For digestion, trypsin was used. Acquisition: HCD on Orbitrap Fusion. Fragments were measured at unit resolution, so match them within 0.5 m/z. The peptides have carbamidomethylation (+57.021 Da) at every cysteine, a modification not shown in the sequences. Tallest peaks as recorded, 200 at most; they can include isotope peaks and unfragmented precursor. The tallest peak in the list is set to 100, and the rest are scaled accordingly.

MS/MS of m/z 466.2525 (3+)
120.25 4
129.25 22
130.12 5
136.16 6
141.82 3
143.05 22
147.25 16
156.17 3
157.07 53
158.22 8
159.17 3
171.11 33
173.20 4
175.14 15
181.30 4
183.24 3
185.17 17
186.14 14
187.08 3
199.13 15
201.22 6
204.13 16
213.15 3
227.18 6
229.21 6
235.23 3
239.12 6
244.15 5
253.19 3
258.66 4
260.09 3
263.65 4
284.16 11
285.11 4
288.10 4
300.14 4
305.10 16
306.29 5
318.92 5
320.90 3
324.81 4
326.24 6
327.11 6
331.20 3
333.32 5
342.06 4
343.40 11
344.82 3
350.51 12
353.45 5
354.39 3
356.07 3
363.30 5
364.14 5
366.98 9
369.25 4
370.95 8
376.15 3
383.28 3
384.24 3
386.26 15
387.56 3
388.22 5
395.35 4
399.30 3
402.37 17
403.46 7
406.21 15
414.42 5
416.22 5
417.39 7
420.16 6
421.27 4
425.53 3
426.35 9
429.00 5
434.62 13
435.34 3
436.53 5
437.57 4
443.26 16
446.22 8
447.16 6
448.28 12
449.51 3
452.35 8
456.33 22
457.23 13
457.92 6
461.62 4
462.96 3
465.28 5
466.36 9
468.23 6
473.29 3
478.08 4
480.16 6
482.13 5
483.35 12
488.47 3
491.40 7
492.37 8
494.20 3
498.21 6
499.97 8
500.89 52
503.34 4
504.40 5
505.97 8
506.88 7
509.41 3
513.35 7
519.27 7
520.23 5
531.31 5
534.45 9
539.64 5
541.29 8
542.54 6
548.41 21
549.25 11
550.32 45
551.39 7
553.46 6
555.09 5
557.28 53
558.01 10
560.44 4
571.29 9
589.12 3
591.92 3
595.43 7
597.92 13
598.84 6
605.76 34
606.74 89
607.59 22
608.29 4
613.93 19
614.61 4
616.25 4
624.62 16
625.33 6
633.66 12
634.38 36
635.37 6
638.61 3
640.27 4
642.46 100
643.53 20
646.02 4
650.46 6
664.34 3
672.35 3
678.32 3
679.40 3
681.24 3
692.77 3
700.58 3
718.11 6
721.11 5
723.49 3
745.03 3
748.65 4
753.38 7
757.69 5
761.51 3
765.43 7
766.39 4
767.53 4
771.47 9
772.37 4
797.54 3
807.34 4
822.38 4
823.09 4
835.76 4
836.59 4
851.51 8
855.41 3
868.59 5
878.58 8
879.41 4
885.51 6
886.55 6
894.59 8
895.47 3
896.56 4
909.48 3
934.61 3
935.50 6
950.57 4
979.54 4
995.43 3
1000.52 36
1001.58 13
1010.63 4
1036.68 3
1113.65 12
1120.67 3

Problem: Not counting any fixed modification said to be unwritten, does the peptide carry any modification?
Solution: None.

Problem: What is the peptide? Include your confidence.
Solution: IGLIDNHDITTGK (99%)

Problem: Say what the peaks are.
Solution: y(1) 147.25; b(2) 171.11; y(2) 204.13; b(3) 284.16; y(7)++ 386.26; y(4) 406.21; y(8)++ 443.26; y(9)++ 500.89; y(10)-H2O++ 548.41; y(10)++ 557.28; y(11)++ 613.93; y(6) 634.38; y(6) isotope 635.37; y(12)++ 642.46; y(7) 771.47; y(7) isotope 772.37; b(8) 878.58; b(8) isotope 879.41; y(8) 885.51; y(9) 1000.52; y(9) isotope 1001.58; y(10) 1113.65